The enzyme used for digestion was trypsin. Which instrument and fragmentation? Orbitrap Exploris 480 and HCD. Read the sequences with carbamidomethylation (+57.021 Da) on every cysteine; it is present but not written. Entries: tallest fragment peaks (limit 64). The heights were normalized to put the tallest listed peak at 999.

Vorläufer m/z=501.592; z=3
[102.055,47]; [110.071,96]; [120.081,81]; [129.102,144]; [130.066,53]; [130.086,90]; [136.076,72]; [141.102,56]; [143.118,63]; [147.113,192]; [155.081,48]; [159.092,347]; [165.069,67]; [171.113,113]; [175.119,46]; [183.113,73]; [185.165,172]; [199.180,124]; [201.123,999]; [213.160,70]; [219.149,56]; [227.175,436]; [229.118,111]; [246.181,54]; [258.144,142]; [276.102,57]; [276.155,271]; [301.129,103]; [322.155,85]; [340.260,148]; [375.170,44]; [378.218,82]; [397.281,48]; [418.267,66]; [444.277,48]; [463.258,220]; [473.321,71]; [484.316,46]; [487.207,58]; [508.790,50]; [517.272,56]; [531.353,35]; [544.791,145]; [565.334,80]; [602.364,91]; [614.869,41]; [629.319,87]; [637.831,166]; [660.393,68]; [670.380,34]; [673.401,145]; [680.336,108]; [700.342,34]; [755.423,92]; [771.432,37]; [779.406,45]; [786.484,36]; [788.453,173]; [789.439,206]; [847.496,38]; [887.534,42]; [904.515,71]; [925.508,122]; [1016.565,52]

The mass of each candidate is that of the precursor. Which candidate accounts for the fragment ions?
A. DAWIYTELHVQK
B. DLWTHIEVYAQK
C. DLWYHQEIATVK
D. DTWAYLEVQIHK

Choice C (DLWYHQEIATVK).

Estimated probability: 99%
Annotated peaks: 102.06 imm. E; 110.07 imm. H; 129.10 y1-H2O; 130.09 y1-NH3; 136.08 imm. Y; 147.11 y1; 159.09 imm. W; 201.12 a2; 229.12 b2; 246.18 y2; 301.13 YH internal; 418.27 y4; 463.26 y8²⁺; 487.21 WYH internal; 531.35 y5; 544.79 y9²⁺; 629.32 y10-NH3²⁺; 637.83 y10²⁺; 660.39 y6; 771.43 y7-NH3; 788.45 y7; 925.51 y8
Likely also present: M(ox)QVIETLAEGLKR, 3+, precursor 501.94. Ions: 175.12 y1; 276.10 b2; 375.17 b3; 473.32 y4; 602.36 y5; 673.40 y6; 786.48 y7; 887.53 y8